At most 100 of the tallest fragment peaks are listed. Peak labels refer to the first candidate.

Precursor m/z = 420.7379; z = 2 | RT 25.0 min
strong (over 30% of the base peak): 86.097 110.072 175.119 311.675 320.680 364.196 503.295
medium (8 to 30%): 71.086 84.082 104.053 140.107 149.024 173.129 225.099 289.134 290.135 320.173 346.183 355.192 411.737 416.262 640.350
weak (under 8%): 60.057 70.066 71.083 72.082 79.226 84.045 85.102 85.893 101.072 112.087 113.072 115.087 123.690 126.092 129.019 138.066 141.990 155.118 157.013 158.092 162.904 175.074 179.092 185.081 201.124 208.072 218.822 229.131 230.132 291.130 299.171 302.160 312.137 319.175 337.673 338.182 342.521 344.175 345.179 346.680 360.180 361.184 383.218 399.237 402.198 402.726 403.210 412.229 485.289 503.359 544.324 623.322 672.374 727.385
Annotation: 320.680 = y5²⁺, 503.295 = y4, 364.196 = y6²⁺, 110.072 = immonium H, 311.675 = y5-H2O²⁺, 86.097 = immonium L/I, 175.119 = y1, 225.099 = int SH, 355.192 = y6-H2O²⁺, 416.262 = y3, 640.350 = y5, 173.129 = a2, 411.737 = precursor-H2O²⁺, 320.173 = b3-H2O, 338.182 = b3, 158.092 = y1-NH3, 412.229 = precursor-NH3²⁺, 201.124 = b2, 112.087 = immonium R-NH3, 727.385 = y6, 623.322 = y5-NH3, 399.237 = y3-NH3
Proposed sequence: LSHSGK(prop)R
How sure: 90%
Calculated monoisotopic mass: 839.4614 Da
Bonds covered: 5 of 6
From protein: Mitochondrial dynamics protein MIEF1 (MIEF1, Q9NQG6)
Residues: 63-69
Protein's organism: Homo sapiens
Observed mass: 839.461 Da
Residues whose order the peaks leave open: G5-K6

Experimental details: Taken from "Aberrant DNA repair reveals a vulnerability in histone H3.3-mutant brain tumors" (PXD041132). The material is from Homo sapiens. The sample: strain: U2OS; material: cells (histone gel bands from total extract). Enzyme: trypsin. Instrument used: Q Exactive HF. Fragmentation used: HCD.